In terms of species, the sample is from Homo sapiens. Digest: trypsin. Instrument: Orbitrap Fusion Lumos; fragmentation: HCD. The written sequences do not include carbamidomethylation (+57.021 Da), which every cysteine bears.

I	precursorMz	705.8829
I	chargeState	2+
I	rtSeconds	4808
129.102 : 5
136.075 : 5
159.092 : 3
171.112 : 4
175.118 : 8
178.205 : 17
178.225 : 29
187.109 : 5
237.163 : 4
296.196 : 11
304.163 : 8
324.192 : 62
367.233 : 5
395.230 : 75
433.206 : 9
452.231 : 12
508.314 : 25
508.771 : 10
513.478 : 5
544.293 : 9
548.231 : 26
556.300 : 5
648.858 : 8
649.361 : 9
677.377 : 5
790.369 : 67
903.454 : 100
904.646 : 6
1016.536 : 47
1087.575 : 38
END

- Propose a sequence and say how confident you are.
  {"(-17.03)-QLVALLK(+114.04)DEER": "99%"}

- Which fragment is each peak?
  int(VA) = 171.112, y1 = 175.118, a3 = 296.196, y2 = 304.163, b3 = 324.192, a4 = 367.233, b4 = 395.230, y3 = 433.206, y6^2 = 452.231, b5 = 508.314, y7^2 = 508.771, y8^2 = 544.293, y4 = 548.231, y5 = 790.369, y6 = 903.454, y7 = 1016.536, y8 = 1087.575

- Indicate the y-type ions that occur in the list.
  y1, y2, y3, y4, y5, y6, y7 and y8.

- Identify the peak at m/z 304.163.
  m/z 304.163 is due to y2, that is, the last 2 residues (ER), charge 1+.